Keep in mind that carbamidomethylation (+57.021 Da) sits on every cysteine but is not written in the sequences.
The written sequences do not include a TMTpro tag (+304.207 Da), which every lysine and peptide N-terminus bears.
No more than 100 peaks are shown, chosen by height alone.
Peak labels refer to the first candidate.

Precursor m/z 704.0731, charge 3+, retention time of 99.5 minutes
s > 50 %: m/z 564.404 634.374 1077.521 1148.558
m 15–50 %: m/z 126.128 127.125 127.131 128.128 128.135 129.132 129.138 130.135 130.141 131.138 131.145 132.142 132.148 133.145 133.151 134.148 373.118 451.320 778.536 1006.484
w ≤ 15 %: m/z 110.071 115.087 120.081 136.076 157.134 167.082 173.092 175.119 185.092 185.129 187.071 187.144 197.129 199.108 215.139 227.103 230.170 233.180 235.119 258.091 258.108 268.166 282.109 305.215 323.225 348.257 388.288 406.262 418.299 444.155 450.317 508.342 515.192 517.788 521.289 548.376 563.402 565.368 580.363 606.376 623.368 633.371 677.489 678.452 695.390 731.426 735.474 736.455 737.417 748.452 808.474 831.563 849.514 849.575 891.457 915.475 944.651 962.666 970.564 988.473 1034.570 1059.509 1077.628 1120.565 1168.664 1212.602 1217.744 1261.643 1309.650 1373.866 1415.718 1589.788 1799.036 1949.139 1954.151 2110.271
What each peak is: 126.128 = tag reporter, 127.125 = tag reporter, 127.131 = tag reporter, 128.128 = tag reporter, 128.135 = tag reporter, 129.132 = tag reporter, 129.138 = tag reporter, 130.135 = tag reporter, 130.141 = tag reporter, 131.138 = tag reporter, 131.145 = tag reporter, 132.142 = tag reporter, 132.148 = tag reporter, 133.145 = tag reporter, 133.151 = tag reporter, 134.148 = tag reporter, 157.134 = internal AI-CO, 173.092 = internal AT, 185.129 = internal AI, 187.071 = internal DA, 187.144 = internal TI-CO, 197.129 = internal TI-H2O, 215.139 = internal TI, 258.091 = internal PC, 258.108 = internal DAA, 305.215 = whole tag, 373.118 = internal PCD, 406.262 = b1, 444.155 = internal PCDA, 451.320 = y1, 508.342 = y7-H2O 2+, 515.192 = internal PCDAA, 521.289 = b2, 564.404 = y2, 606.376 = a3, 634.374 = b3, 677.489 = y3, 731.426 = b4, 778.536 = y4, 831.563 = y5-H2O, 849.575 = y5, 891.457 = b5, 944.651 = y6-H2O, 962.666 = y6, 988.473 = b6-H2O, 1006.484 = b6, 1059.509 = b7-H2O, 1077.521 = b7, 1120.565 = a8, 1148.558 = b8, 1261.643 = b9, 1415.718 = b11-H2O
Candidate: TDLPCDAAIATILK (99%)
Theoretical neutral mass: 2109.2001 Da; Precursor mass error: -1.2 ppm; Matched intensity: 81%; Cleavages seen: 13 of 13

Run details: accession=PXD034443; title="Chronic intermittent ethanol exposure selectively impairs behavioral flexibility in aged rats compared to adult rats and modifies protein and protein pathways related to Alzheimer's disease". The sample comes from Rattus norvegicus. Sample conditions: material: hippocampus; time: young adult (8 weeks old at start); tmt mix: ethanol gavage and water gavage rats; fraction: 4. Proteolytic enzyme: trypsin. Spectrometer: Q Exactive HF.